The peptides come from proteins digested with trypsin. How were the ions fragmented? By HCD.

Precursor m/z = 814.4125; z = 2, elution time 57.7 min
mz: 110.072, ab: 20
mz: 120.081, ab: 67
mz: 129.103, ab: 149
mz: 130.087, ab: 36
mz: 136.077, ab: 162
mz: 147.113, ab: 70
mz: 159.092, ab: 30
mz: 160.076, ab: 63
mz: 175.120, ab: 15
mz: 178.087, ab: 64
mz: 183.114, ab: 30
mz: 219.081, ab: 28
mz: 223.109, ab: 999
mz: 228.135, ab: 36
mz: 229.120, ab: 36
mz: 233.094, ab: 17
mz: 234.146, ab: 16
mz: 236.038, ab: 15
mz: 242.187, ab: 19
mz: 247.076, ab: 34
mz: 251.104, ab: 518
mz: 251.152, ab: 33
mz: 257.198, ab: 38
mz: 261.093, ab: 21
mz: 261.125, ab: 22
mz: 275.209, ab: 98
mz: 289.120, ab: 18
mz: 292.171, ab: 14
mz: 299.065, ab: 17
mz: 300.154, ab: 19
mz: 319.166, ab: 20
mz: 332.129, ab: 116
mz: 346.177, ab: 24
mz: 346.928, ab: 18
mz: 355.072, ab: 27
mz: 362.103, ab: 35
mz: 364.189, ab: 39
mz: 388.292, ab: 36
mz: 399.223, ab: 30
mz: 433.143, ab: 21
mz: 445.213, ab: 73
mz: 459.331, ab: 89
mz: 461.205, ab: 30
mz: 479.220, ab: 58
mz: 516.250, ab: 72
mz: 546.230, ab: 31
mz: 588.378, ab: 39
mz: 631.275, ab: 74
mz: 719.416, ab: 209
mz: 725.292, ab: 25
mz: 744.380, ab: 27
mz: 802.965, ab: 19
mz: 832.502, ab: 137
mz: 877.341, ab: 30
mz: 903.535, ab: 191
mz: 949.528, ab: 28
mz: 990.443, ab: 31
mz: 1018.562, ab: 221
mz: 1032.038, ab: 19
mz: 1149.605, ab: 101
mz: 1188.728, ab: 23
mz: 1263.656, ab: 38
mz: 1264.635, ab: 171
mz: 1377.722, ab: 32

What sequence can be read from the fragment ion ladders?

The precursor at m/z 814.4125 with charge 2+ has a neutral mass of 1626.810 Da.

y series, C-terminal residue first, counted from water plus a proton (19.018):
y1 147.113: +128.095 = K
y2 275.209: +128.096 = K
y3 388.292: +113.083 = L/I
y4 459.331: +71.039 = A
y5 588.378: +129.047 = E
y6 719.416: +131.038 = M
y7 832.502: +113.086 = L/I
y8 903.535: +71.033 = A
y9 1018.562: +115.027 = D
y10 1149.605: +131.043 = M
y11 1264.635: +115.030 = possibly D
y12 1377.722: +113.087 = L/I
What is left from the last y ion to MH+: 250.10 = perhaps S + Y (order unknown)

b series, reading in from the N-terminus, initial value a proton (1.007):
b2 251.104: +250.097 = perhaps S + Y (order unknown)
b3 364.189: +113.085 = L/I
b4 479.220: +115.031 = possibly D
b6 725.292: +246.072 = perhaps D + M (order unknown)

Together the steps give (250.097 Da)L(115.031 Da)MDALMEALKK, with each open stretch written as its mass. L stands for leucine or isoleucine, which have the same mass.

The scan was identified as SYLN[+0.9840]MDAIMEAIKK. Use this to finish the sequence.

The gap of 250.097 is SY, calculated 250.095.
The gap of 115.031 is N[+0.9840], calculated 115.027.
Its calculated mass is 1626.800 Da, and the precursor gives 1626.810.

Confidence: confident
Peak identities: y1 at 147.113; y2 at 275.209; y3 at 388.292; y4 at 459.331; y5 at 588.378; y6 at 719.416; y7 at 832.502; y8 at 903.535; y9 at 1018.562; y10 at 1149.605; y11 at 1264.635; y12 at 1377.722; b2 at 251.104; b3 at 364.189; b4 at 479.220; b6 at 725.292; y1-18 at 129.103; y1-17 at 130.087; y2-18 at 257.198; b2-18 at 233.094; b3-18 at 346.177; b4-18 at 461.205; a2 at 223.109; internal-N[+0.9840]M-28 at 219.081; internal-LN[+0.9840] at 229.120; internal-IK at 242.187; internal-N[+0.9840]M at 247.076; internal-ME at 261.093; internal-DAI at 300.154; internal-MEA at 332.129; internal-N[+0.9840]MD at 362.103; internal-N[+0.9840]MDA at 433.143; internal-AIME at 445.213; imm(Y) at 136.077